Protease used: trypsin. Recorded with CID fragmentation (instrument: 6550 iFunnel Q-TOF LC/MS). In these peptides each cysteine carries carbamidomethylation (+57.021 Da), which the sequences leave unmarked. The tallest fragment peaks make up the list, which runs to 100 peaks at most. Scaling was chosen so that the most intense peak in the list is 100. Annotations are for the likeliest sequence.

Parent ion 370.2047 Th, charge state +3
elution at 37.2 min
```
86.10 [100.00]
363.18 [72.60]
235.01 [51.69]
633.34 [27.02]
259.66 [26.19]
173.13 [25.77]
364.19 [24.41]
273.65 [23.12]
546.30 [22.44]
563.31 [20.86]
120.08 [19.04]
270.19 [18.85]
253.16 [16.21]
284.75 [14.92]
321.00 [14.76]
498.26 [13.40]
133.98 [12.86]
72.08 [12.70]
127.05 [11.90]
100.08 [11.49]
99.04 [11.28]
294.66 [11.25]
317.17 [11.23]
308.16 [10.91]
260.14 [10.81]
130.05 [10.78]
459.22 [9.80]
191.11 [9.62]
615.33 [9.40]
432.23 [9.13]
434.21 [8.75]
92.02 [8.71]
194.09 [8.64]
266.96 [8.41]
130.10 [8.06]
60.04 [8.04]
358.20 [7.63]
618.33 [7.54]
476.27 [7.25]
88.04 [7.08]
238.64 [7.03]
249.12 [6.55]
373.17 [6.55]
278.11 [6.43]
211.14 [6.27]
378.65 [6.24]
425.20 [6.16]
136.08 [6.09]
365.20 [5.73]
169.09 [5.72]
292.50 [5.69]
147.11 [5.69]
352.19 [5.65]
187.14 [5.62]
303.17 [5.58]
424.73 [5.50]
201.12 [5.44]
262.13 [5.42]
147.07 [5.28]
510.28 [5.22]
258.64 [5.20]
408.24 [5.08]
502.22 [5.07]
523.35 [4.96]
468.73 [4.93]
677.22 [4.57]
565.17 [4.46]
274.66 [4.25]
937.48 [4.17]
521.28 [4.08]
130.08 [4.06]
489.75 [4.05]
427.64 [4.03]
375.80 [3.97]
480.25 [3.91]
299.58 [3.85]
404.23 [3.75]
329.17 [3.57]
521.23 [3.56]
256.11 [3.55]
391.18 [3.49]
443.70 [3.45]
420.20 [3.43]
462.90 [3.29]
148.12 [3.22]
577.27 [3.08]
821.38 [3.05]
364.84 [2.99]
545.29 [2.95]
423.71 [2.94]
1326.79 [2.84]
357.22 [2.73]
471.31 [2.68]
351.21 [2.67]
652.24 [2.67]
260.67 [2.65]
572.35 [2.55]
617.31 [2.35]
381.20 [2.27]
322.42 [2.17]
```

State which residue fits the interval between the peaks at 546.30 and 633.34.
Difference 87.04, in line with serine (S) (residue mass 87.03).

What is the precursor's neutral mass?
1107.592 Da, i.e. (m/z − 1.00728) × 3.

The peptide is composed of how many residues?
Its length is 9 residues.

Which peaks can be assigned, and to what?
262.13 [y2 +DK], 363.18 [y3 +T], 476.27 [y4 +L], 238.64 [y4^2], 563.31 [y5 +S], 420.20 [y7^2 +FE], 498.26 [y8^2 +R], 270.19 [b2 +IR], 546.30 [b4 +FE], 273.65 [b4^2], 633.34 [b5 +S], 317.17 [b5^2], 130.08 [y1-NH3], 545.29 [y5-H2O], 489.75 [y8-NH3^2], 253.16 [b2-NH3], 615.33 [b5-H2O], 308.16 [b5-H2O^2], 365.20 [b6-NH3^2], 364.19 [precursor-H2O^3], 60.04 [immonium S], 86.10 [immonium L/I], 120.08 [immonium F]

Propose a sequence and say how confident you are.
{"IRFESLTDK": "99%"}

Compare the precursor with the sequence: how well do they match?
By calculation the m/z is 370.2048, which means an error of -0.1 ppm.

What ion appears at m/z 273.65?
Identity of m/z 273.65: b4^2 - the first 4 residues (IRFE), charge 2+.